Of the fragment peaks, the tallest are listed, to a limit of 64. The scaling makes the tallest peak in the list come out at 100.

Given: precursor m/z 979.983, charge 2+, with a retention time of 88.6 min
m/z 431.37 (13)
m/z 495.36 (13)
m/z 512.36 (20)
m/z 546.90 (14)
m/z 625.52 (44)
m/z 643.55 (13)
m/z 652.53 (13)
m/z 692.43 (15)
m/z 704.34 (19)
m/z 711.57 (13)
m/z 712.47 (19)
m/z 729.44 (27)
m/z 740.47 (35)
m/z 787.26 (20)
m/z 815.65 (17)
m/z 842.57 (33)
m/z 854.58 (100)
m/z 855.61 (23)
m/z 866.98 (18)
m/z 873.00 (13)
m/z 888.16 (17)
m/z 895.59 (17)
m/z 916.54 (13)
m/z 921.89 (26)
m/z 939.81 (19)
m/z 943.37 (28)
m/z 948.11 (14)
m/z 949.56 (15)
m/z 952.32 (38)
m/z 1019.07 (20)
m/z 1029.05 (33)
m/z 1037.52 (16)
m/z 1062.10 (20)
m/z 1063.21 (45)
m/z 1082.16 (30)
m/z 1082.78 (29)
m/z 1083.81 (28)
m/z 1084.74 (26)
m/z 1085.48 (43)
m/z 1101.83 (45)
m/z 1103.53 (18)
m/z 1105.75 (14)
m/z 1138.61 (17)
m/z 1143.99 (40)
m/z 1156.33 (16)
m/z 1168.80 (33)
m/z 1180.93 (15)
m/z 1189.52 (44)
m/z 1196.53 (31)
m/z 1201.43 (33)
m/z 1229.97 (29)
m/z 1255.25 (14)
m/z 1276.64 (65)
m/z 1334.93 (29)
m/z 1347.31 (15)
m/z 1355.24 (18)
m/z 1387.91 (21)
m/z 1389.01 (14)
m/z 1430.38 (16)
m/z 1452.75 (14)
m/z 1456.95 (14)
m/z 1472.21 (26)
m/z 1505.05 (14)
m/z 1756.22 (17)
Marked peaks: 495.36 y4-NH3 | 512.36 y4 | 625.52 y5 | 712.47 b8-H2O | 740.47 y6 | 854.58 y8 | 855.61 y8 M+1 | 949.56 y9-H2O | 1082.78 y10 | 1105.75 b11 | 1229.97 y11 | 1387.91 y13 | 1389.01 y13 M+1
Peptide call: GLENASGTFDIGGDLTVHR (strong)
PTMs: none | Explained intensity: 24% | Backbone bonds with an ion: 7 of 18 | Observed mass: 1957.951 Da | Order not shown by the fragments: G1-S6, G7-T8, D10-I11, T16-R19

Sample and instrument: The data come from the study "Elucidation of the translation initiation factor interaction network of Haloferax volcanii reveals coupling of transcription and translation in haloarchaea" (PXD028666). Sample source (organism): Haloferax volcanii. The study maps the protein-protein interaction network of archaeal translation initiation factors and RNA polymerase subunits in Haloferax volcanii. N-terminally His6-tagged baits were overproduced in deletion or wild-type strains, affinity isolated under high salt, and co-isolated proteins identified by LC-MS/MS, with DHFR-overproducing and empty-vector strains as negative controls, in three biological replicates. Conditions of this sample: material: cytoplasmic extract, nickel affinity eluate; extract: His6-tag co-affinity isolation, tryptic digest. Enzyme used for proteolysis: trypsin. The instrument was LTQ Orbitrap Velos, and the fragmentation method was CID. Fragment tolerance: 0.5 m/z.